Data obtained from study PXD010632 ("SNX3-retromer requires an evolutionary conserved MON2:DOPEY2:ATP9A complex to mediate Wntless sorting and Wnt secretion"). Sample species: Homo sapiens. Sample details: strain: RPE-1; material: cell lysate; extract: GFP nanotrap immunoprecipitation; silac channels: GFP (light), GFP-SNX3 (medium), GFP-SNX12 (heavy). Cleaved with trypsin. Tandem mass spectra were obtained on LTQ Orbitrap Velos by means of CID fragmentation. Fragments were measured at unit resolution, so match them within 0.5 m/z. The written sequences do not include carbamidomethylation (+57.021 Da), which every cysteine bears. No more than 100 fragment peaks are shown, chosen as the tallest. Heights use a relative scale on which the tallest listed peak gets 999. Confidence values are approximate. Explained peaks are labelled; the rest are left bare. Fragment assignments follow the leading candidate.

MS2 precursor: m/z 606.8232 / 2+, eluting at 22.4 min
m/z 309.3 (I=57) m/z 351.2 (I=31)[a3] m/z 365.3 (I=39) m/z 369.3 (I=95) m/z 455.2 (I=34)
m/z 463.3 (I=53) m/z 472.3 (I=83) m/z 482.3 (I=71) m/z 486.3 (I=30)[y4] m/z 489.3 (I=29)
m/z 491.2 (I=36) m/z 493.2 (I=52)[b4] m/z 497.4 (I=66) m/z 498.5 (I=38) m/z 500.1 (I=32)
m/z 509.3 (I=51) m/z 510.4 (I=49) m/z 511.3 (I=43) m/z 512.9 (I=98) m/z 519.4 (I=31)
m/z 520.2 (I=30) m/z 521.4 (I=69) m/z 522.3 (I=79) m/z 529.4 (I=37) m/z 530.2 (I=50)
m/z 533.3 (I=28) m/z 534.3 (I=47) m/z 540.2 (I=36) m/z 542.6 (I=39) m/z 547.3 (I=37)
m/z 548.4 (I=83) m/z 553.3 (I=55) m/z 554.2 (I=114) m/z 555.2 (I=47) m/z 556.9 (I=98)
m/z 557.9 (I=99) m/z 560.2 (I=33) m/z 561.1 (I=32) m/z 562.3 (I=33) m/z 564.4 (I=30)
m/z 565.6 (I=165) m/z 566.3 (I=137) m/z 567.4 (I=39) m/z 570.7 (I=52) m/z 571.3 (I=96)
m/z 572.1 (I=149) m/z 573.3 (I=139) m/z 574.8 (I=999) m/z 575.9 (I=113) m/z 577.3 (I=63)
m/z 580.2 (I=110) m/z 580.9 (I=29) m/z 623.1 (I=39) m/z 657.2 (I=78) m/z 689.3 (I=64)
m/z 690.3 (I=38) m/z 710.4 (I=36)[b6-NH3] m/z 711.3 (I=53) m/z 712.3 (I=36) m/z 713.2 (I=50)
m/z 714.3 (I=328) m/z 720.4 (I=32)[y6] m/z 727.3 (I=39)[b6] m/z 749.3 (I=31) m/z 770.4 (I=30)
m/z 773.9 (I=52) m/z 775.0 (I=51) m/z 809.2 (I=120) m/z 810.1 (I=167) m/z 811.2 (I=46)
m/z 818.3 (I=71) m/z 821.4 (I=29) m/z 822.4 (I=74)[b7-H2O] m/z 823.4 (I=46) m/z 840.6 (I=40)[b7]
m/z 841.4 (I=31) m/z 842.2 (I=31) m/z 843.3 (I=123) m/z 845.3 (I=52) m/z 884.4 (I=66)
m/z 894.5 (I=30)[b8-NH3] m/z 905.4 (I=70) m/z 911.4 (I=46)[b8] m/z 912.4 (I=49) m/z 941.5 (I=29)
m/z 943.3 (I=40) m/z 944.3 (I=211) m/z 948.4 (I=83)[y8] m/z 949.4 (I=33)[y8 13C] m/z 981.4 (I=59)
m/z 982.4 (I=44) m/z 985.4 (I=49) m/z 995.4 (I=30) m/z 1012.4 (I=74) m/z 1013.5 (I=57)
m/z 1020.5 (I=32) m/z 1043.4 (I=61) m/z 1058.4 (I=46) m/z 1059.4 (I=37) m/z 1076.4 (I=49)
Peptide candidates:
#1 K(+8)QNNFSLAM(ox)K(+8) - 90%
Chemical formula: C39[13C]12H85N11[15N]4O16S; Monoisotopic mass: 1211.6303 Da; Cleavages seen: 5 of 9; Species: Homo sapiens; Observed mass: 1211.632 Da; Residues whose order the peaks leave open: K1-Q2, F5-S6, M9-K10